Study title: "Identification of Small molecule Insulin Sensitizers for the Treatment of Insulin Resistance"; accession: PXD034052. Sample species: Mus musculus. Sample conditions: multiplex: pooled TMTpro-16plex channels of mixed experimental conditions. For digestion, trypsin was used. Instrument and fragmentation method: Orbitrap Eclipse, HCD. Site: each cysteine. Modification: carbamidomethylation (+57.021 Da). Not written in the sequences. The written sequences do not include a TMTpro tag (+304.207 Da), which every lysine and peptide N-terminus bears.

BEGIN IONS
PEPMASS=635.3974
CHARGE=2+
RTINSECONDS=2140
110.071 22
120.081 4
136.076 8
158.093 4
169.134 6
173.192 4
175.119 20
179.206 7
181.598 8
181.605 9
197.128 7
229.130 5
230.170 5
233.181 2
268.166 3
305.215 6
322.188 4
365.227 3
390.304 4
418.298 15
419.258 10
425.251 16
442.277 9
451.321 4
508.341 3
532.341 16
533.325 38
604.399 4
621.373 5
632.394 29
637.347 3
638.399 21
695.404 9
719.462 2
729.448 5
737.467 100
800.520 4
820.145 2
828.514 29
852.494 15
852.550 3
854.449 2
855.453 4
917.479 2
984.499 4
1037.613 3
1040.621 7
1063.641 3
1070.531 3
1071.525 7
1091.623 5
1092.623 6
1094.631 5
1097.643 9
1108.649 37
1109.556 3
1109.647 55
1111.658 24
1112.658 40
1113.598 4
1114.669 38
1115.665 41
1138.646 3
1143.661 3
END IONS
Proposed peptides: {"LDVPVPVAR": 0.99}
Modifications: only the fixed ones
Formula: C52[13C]7H101N13[15N]2O15
Monoisotopic mass: 1268.7777 Da
Precursor error: +2.0 ppm
Bond coverage: 6 of 8
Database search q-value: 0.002
Protein match: Dynamin-1-like protein (Dnm1l, Q8K1M6)
Protein positions: 626-634
Matched peaks: y1-NH3 158.093, internal VP-CO 169.134, y1 175.119, internal VP 197.128, y2-NH3 229.130, internal PVA 268.166, whole tag 305.215, a1 390.304, b1 418.298, y4-NH3 425.251, y4 442.277, b2 533.325, a3 604.399, y6-NH3 621.373, b3 632.394, y6 638.399, b4 729.448, y7 737.467, a5 800.520, b5 828.514, y8 852.494